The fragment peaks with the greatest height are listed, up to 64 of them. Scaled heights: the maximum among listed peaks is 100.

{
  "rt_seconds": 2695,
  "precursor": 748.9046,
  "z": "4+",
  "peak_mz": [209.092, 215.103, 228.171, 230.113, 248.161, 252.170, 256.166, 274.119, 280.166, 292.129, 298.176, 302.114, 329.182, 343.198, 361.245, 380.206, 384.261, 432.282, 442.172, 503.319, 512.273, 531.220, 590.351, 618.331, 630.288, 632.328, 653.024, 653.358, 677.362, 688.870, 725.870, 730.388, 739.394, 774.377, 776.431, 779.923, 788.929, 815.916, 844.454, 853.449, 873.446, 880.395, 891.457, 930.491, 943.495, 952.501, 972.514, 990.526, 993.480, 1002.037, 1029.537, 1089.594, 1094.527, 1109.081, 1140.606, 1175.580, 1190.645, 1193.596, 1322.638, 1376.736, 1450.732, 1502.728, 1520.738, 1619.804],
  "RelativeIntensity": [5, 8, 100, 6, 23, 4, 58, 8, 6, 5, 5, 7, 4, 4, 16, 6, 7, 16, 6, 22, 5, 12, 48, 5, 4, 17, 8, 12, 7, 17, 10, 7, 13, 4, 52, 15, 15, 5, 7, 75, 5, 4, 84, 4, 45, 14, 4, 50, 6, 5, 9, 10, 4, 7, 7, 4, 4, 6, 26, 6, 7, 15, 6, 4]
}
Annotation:
248.161 y2 +TK
361.245 y3 +L
432.282 y4 +A
503.319 y5 +A
590.351 y6 +S
776.431 y7 +W
891.457 y8 +D
990.526 y9 +V
1089.594 y10 +V
1190.645 y11 +T
256.166 b2 +(cam)-VV
384.261 b3 +K
844.454 b7
1029.537 b9 +AN
632.328 b11²⁺ +PH
1376.736 b12 +I
688.870 b12²⁺
739.394 b13²⁺ +T
788.929 b14²⁺ +V
853.449 b15²⁺ +E
952.501 b17²⁺ +PT
1002.037 b18²⁺ +V
1109.081 b20²⁺ +VD
380.206 y7-NH3²⁺
873.446 y8-H2O
972.514 y9-H2O
730.388 b13-H2O²⁺
779.923 b14-H2O²⁺
943.495 b17-H2O²⁺
228.171 a2
215.103 int VD
230.113 int SAA
274.119 int WS
280.166 int PTV-H2O
298.176 int PTV
302.114 int DW
343.198 int SAAL
512.273 int PTVVD
677.362 int PHITVE
Matches:
  (cam)-VVKPFTDANPHITVEPTVVDWSAALTK: 55%
  VVK(cam)PFTDANPHITVEPTVVDWSAALTK: 15%
Same sequence; the site is what is uncertain.
Neutral mass: 2991.589 Da

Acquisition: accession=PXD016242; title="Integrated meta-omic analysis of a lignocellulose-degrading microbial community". Recorded for this sample: organism: SEM1b microbial consortium (Ruminiclostridium thermocellum, Coprothermobacter proteolyticus, Methanothermobacter thermautotrophicus and others); material: cells from culture; medium: spruce cellulose medium; time: 38 h. Peptides were generated by digestion with trypsin. Peptides were fragmented with HCD and the spectra were recorded on Q Exactive.